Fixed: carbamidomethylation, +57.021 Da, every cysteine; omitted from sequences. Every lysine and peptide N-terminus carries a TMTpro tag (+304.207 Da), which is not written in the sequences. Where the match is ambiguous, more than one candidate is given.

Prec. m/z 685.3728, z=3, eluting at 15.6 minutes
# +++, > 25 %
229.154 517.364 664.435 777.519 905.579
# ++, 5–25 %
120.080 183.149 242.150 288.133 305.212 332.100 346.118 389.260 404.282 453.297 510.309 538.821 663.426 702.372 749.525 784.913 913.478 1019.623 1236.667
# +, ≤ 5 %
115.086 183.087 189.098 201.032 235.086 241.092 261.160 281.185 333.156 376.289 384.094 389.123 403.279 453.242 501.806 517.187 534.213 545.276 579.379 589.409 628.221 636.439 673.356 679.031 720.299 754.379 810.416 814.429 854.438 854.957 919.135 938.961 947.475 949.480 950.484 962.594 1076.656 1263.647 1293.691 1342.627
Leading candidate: VIFLQGGGCGQFSAVPL (confidence 0.99)
Formula: C88[13C]7H149N21[15N]2O25S | Precursor mass error: -1.2 ppm | Bonds covered: 11 of 16 | Taxon: Homo sapiens
Peak identities: 229.15 -> y(2)+ | 404.28 -> b(1)+ | 517.36 -> b(2)+ | 664.44 -> b(3)+ | 777.52 -> b(4)+ | 905.58 -> b(5)+ | 962.59 -> b(6)+ | 1019.62 -> b(7)+ | 1076.66 -> b(8)+ | 1236.67 -> b(9)+ | 1293.69 -> b(10)+ | 376.29 -> a(1)+ | 636.44 -> a(3)+ | 749.53 -> a(4)+ | 242.15 -> internal LQ | 261.16 -> internal IF | 332.10 -> internal GGGC | 333.16 -> internal GQF | 346.12 -> internal CGQ | 120.08 -> imm(F) | 305.21 -> tag ion

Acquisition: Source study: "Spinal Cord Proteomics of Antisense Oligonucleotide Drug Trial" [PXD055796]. Sampled organism(s): Homo sapiens. Conditions of this sample: run type: fraction series; material: spinal cord tissue; extract: high-pH reversed-phase peptide fraction; fraction: 28. The proteins were cleaved with trypsin. Acquired on Orbitrap Astral with HCD.